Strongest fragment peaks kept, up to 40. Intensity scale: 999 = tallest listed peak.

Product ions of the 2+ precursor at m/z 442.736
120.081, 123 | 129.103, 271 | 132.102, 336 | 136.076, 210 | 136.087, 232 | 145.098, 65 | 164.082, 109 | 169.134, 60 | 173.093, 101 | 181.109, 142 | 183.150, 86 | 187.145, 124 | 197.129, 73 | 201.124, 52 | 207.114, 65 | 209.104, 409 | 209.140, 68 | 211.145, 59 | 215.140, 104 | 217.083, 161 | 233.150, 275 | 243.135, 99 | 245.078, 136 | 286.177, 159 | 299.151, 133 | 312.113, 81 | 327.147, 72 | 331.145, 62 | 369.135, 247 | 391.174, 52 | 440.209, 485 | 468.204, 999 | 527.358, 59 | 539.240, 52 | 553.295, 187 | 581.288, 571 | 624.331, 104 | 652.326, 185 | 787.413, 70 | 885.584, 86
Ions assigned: 132.102 = y1+ +I; 233.150 = y2+ +T; 209.104 = b2+ +HA; 312.113 = b3+ +C; 369.135 = b4+ +G; 468.204 = b5+ +V; 581.288 = b6+ +I; 652.326 = b7+ +A; 215.140 = y2-H2O+; 286.177 = y3-H2O+; 181.109 = a2+; 440.209 = a5+; 553.295 = a6+; 624.331 = a7+; 145.098 = int AT-CO; 173.093 = int AT; 331.145 = int ACGV
Candidate sequences: {"HACGVIATI": "99%"}
Modifications: none
Monoisotopic mass: 883.4586 Da
Bonds covered: 7 of 8
Source protein: Transmembrane protein 50A (TMEM50A, O95807)
Position in protein: 57-65
Protein's organism: Homo sapiens
Residues whose order the peaks leave open: H1-A2

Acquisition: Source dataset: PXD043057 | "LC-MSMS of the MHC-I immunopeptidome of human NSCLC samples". The material is from Homo sapiens. Conditions of this sample: material: lung tumor tissue; clinical group: non-small cell lung carcinoma; extract: MHC class I immunoprecipitation (W6/32), eluted peptides. Take into account that no protease digestion was applied to these peptides. Mass spectrometer used: orbitrap.